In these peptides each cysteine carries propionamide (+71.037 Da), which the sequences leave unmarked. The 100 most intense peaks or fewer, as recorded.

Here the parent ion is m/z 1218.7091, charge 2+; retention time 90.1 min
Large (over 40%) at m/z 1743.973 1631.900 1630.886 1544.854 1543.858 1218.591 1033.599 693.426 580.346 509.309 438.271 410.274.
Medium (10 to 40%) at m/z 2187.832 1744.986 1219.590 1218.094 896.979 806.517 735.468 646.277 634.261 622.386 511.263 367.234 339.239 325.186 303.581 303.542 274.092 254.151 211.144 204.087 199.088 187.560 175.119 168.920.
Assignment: APVGIAALISPWNLPLYLLTWK
Match confidence: strong, 90%
Precursor error: +2.3 ppm | Bonds covered: 8 of 21 | Protein match: 2-aminomuconic semialdehyde dehydrogenase (ALDH8A1, Q0P5F9) | Position in protein: 143-164 | Observed mass: 2435.404 Da | Stretches of unproven order: A1-G4, P11-L14, P15-K22
Peak labels: 211.14 -> internal LP, 254.15 -> internal PVG, 325.19 -> b4+, 367.23 -> internal PVGI, 410.27 -> a5+, 438.27 -> b5+, 509.31 -> b6+, 511.26 -> internal PWNL, 580.35 -> b7+, 693.43 -> b8+, 806.52 -> b9+, 1033.60 -> y8+, 1543.86 -> y12+, 1544.85 -> y12+ isotope, 1630.89 -> y13+, 1631.90 -> y13+ isotope, 1743.97 -> y14+, 1744.99 -> y14+ isotope

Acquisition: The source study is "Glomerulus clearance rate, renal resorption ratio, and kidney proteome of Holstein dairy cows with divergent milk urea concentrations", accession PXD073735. The analysed material came from Bos taurus. Digest: trypsin. The peptides were measured on Q Exactive HF.